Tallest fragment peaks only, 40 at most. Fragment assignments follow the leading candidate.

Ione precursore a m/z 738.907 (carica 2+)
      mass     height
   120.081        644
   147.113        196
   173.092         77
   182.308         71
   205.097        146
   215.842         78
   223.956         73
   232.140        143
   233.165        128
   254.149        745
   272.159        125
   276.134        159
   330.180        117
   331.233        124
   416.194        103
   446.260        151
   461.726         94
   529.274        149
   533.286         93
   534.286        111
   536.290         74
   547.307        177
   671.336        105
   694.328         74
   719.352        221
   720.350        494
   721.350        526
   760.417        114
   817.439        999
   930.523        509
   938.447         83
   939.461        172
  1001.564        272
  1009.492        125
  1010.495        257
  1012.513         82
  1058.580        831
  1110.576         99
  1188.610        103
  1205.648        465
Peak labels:
mz,ion
120.081,imm. F
147.113,y(1)
205.097,internal FG
254.149,b(3)-H2O
272.159,b(3)
276.134,internal FGA
331.233,y(3)
446.260,y(4)
529.274,b(6)-H2O
547.307,y(5)
760.417,y(7)
817.439,y(8)
1001.564,y(10)
1058.580,y(11)
1205.648,y(12)
Top hit: GTIFGALGNVTDAIK
Estimated probability: 99%
Mods: none
Intensity explained: 57%
Cleavages seen: 9 of 14
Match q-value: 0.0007
Neutral mass: 1475.799 Da
Order taken from the database: G1-I3, A6-L7, N9-V10, A13-I14

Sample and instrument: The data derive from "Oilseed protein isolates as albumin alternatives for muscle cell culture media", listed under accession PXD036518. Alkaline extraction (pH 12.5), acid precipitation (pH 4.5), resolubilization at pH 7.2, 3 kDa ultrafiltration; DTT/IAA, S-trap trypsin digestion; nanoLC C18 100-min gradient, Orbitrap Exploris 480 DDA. Experimental condition: organism: Brassica napus; material: rapeseed protein isolate; extract: alkaline extraction, acid precipitation, soluble at pH 7.2, ultrafiltration 3 kDa. Proteolytic enzyme: trypsin. Fragmentation was carried out by HCD, with Orbitrap Exploris 480 as the instrument.